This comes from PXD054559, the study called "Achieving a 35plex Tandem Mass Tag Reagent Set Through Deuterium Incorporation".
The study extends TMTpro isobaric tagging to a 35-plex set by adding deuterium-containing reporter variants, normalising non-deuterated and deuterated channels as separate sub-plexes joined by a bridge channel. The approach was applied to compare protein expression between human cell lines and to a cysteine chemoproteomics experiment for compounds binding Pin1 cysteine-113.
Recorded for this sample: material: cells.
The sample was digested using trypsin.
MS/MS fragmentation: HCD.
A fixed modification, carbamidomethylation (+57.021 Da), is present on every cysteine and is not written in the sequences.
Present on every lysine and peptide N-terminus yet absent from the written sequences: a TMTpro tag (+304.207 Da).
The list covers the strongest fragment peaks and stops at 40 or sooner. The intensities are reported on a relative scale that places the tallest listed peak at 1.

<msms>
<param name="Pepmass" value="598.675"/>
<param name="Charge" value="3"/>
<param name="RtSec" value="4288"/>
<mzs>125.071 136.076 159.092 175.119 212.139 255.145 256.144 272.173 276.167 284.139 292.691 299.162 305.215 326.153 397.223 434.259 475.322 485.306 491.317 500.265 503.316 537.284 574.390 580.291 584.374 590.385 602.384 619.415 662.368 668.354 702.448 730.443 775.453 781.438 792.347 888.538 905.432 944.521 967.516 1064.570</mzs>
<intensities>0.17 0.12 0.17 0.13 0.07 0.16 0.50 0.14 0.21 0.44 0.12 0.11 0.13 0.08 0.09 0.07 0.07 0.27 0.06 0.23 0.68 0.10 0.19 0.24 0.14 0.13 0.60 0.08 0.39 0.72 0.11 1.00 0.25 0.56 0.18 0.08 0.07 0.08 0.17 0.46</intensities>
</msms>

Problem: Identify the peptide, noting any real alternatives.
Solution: PTVQPWIAPPMPR 99%

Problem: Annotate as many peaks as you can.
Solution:
175.12	y1
272.17	y2
500.27	y4
299.16	y5(2+)
668.35	y6
781.44	y7
967.52	y8
1064.57	y9
503.32	b2
602.38	b3
730.44	b4
255.15	y2-NH3
580.29	y5-NH3
485.31	b2-H2O
584.37	b3-H2O
475.32	a2
574.39	a3
702.45	a4
256.14	int PW-CO
284.14	int PW
326.15	int PPM
397.22	int PWI
662.37	int PWIAPP
159.09	immonium W
305.22	whole tag